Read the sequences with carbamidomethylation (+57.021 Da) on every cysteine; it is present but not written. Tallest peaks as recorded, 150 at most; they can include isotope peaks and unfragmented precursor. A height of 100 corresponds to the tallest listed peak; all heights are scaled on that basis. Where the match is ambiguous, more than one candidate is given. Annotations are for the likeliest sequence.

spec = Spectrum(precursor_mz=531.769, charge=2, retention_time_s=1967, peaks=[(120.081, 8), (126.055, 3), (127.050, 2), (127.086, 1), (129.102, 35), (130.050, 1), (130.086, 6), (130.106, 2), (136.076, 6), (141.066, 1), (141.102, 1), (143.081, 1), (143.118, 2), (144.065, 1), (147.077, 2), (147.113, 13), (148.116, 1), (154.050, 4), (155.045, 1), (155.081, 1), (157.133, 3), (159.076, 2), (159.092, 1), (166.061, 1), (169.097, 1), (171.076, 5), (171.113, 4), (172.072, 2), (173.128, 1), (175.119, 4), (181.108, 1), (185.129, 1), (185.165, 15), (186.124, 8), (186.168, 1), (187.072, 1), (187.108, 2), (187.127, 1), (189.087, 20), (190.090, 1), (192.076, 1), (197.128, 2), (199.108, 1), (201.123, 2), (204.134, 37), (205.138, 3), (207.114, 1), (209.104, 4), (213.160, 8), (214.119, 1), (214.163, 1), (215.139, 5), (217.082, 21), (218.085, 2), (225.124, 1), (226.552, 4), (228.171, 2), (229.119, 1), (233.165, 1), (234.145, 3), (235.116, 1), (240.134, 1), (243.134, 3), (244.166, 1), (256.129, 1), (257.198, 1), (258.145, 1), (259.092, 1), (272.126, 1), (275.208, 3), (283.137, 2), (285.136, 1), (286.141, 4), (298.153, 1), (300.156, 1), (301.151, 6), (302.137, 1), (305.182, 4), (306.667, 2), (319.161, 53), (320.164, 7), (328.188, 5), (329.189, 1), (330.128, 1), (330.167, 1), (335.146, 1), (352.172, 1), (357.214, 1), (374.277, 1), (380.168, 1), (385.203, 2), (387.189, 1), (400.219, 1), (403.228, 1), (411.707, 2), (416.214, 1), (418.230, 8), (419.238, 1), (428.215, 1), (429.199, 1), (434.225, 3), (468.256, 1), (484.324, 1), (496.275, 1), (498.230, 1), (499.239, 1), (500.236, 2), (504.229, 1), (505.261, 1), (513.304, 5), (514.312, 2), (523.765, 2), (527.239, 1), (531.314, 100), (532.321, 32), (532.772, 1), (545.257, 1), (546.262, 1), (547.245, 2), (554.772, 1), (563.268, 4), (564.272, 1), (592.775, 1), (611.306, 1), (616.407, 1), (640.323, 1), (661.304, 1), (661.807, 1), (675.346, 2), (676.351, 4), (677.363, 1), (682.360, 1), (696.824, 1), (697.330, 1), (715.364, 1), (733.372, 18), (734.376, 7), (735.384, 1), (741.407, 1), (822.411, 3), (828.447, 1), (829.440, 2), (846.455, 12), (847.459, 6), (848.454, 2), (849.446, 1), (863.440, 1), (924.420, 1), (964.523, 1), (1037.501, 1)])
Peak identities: 129.102 = y1-H2O, 130.086 = y1-NH3, 130.106 = y1-H2O M+1, 147.113 = y1, 148.116 = y1 M+1, 189.087 = a2, 190.090 = a2 M+1, 217.082 = b2, 218.085 = b2 M+1, 234.145 = y2, 300.156 = int. ELG, 305.182 = y3, 330.128 = int. EEA, 330.167 = b3, 387.189 = b4, 416.214 = y4-H2O, 429.199 = int. GLEE, 434.225 = y4, 545.257 = y5-H2O, 546.262 = y5-H2O M+1, 563.268 = y5, 564.272 = y5 M+1, 611.306 = b6-H2O, 676.351 = y6, 715.364 = y7-H2O, 733.372 = y7, 734.376 = y7 M+1, 735.384 = y7 M+2, 828.447 = y8-H2O, 846.455 = y8, 847.459 = y8 M+1
Top hit: SELGLEEASK
Est. probability: 99%
Mods: none
Formula: C44H75N11O19
Share of listed intensity explained: 28%
From protein: Bifunctional NAD(P)H-hydrate repair enzyme (nnrE, H9UCX2)
Position in protein: 109-118
Measured neutral mass: 1061.523 Da
Specificity: one end was not made by the enzyme
Stretches of unproven order: S1-E2

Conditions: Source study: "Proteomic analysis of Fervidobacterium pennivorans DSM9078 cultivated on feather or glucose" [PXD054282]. Sample source (organism): Fervidobacterium pennivorans DSM 9078. The proteins had been digested by trypsin. What were the spectra measured on? Orbitrap Exploris 480.